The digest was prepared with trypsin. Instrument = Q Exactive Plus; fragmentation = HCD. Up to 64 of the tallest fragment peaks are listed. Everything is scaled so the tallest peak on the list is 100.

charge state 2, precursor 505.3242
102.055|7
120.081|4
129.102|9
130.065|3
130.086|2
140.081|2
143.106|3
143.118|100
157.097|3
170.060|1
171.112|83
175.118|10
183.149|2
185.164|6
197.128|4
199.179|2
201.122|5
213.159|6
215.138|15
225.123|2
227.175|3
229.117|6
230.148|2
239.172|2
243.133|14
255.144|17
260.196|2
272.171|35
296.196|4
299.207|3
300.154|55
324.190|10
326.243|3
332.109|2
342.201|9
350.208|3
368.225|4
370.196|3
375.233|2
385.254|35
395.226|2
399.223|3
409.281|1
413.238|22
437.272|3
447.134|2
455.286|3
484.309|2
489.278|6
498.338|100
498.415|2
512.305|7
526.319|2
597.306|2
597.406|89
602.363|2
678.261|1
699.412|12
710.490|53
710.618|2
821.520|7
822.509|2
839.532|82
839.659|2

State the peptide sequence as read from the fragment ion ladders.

With a charge of 2+, the precursor at m/z 505.3242 amounts to 1008.634 Da as a neutral molecule.

Take water plus a proton (19.018) as the start and read the y series from the C-terminus:
y1 175.118: +156.100 = R
y2 272.171: +97.053 = P
y3 385.254: +113.083 = L/I
y4 498.338: +113.084 = L/I
y5 597.406: +99.068 = V
y6 710.490: +113.084 = L/I
y7 839.532: +129.042 = E
Subtract the last y ion from the whole peptide (MH+): 170.11 = a gap, perhaps A + V, or G + L/I

b ladder from the N-terminus, baseline proton = 1.007:
b2 171.112: +170.105 = a gap, perhaps A + V, or G + L/I
b3 300.154: +129.042 = E
b4 413.238: +113.084 = L/I
b5 512.305: +99.067 = V

From these steps alone: <170.105>ELVLLPR. L is written for L/I.

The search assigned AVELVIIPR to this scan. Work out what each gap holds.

AV accounts for the 170.105 gap (calc. 170.106).
Its calculated mass is 1008.633 Da, and the precursor gives 1008.634.

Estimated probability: 0.99
Peak annotations:
- y1, 175.118
- y2, 272.171
- y3, 385.254
- y4, 498.338
- y5, 597.406
- y5(2+), 299.207
- y6, 710.490
- y7, 839.532
- b2, 171.112
- b3, 300.154
- b4, 413.238
- b5, 512.305
- y2-NH3, 255.144
- y3-NH3, 368.225
- y7-H2O, 821.520
- y7-NH3, 822.509
- b4-H2O, 395.226
- a2, 143.118
- a5, 484.309
- internal LV-CO, 185.164
- internal II-CO, 199.179
- internal VE-CO, 201.122
- internal LV, 213.159
- internal EL-CO, 215.138
- internal EL-H2O, 225.123
- internal II, 227.175
- internal VE, 229.117
- internal EL, 243.133
- internal VEL-H2O, 324.190
- internal LVI, 326.243
- internal VEL, 342.201
- internal ELVI, 455.286
- imm. E, 102.055